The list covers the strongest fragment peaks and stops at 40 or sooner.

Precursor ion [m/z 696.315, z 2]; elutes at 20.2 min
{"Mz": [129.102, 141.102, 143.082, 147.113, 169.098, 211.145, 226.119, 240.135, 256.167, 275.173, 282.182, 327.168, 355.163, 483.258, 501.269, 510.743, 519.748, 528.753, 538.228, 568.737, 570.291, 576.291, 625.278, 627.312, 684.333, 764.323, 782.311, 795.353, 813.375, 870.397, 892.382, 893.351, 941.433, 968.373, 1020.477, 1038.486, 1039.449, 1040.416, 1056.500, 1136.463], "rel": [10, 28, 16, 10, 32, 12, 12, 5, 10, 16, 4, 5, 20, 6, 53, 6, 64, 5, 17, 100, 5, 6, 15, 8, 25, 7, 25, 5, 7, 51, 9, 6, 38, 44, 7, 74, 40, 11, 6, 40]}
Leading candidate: AALPAGEGGS(ph)PEGAK
Estimated confidence: near certain
Next best: none
Modifications: phosphorylation on S10 | Elemental formula: C55H91N16O24P | Theoretical neutral mass: 1390.6130 Da | Intensity explained: 86% | Bonds covered: 7 of 14 | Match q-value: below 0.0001 | Residues the ladder does not order: P4-A5, G6-E7, G8-S10, P11-E12, G13-A14
Fragment matches: y1-H2O (129.102), internal PA-CO (141.102), b2 (143.082), y1 (147.113), internal PA (169.098), internal LP (211.145), internal PAG (226.119), b3 (256.167), y3 (275.173), internal ALP (282.182), internal PAGE (355.163), y5-H2O (483.258), y5 (501.269), y12-H3PO4++ (519.748), y12++ (568.737), y6-H3PO4 (570.291), y13-H3PO4++ (576.291), y13++ (625.278), y7-H3PO4 (627.312), y8-H3PO4 (684.333), y8 (782.311), y9-H3PO4 (813.375), y10-H3PO4 (870.397), y9-H2O (893.351), y11-H3PO4 (941.433), y10 (968.373), y12-H3PO4 (1038.486), y12 (1136.463)

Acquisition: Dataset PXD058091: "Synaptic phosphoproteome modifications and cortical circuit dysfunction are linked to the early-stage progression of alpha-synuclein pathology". Sampled organism(s): Mus musculus. Sample details: strain: C57; material: sensorimotor cortex homogenate; treatment: monomeric alpha-synuclein (control); time: 3 months post-injection; extract: phosphopeptide enrichment (PolyMAC). Digestion of the proteins employed trypsin. Measured on Orbitrap Fusion Lumos (HCD).